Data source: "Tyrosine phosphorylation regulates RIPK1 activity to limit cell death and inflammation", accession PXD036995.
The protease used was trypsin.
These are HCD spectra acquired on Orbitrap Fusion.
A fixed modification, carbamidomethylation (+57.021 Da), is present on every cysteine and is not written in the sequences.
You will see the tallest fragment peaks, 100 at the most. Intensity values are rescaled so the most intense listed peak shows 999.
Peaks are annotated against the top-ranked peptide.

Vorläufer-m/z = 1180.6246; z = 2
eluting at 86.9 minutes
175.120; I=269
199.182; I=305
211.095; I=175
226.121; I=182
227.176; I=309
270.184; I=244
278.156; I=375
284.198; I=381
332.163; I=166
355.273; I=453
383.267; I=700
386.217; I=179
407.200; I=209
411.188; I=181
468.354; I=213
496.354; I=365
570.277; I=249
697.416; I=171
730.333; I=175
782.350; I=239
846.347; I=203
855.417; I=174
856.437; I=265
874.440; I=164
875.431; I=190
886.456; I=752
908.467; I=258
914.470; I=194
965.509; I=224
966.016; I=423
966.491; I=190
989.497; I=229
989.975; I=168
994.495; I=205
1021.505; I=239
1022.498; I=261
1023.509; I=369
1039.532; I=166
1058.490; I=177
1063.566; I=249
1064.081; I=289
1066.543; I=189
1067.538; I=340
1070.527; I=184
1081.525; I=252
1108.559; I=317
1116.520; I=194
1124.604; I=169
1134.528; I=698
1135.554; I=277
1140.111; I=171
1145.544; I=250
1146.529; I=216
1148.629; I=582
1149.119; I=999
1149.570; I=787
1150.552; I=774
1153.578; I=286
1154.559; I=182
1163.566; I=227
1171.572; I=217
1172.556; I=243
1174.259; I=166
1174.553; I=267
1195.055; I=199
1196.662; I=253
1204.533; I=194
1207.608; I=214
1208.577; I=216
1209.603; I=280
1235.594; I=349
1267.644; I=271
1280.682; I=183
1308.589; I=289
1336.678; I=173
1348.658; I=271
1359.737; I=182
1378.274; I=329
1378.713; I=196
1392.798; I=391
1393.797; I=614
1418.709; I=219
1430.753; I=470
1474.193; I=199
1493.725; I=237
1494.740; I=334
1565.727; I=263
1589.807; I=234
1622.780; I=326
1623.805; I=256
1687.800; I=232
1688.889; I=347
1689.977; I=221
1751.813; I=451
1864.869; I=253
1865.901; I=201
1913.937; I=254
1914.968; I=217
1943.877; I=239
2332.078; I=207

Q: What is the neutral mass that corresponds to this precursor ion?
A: By the relation M = (m/z − 1.00728) × 2, M is 2359.235 Da.

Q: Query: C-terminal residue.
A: K, that is, lysine.

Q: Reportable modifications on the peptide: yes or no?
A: Yes. Reportable: oxidation on M15.

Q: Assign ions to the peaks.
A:
- 407.20: y3 +MEK
- 846.35: y6 +M[+15.9949]EY
- 1058.49: y8 +LV
- 1145.54: y9 +S
- 1308.59: y10 +Y
- 1493.73: y12 +GK
- 1622.78: y13 +E
- 1751.81: y14 +E
- 1864.87: y15 +I
- 989.50: y16++ +I
- 1067.54: y18++ +GV
- 227.18: b2 +LL
- 284.20: b3 +G
- 383.27: b4 +V
- 496.35: b5 +I
- 782.35: y6-CH4SO
- 994.50: y8-CH4SO
- 1418.71: y11-H2O
- 1687.80: y14-CH4SO
- 199.18: a2
- 355.27: a4
- 1148.63: precursor-CH4SO++
- 1494.74: y12 13C

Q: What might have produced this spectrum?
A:
* LLGVIIEEGKYSLVM[+15.9949]EYMEK (fairly confident)

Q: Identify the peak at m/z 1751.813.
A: What appears at m/z 1751.813 is y14, namely the last 14 residues (EEGKYSLVMEYMEK), charge 1+.

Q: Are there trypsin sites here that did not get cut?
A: Count: 1. Location: after K10.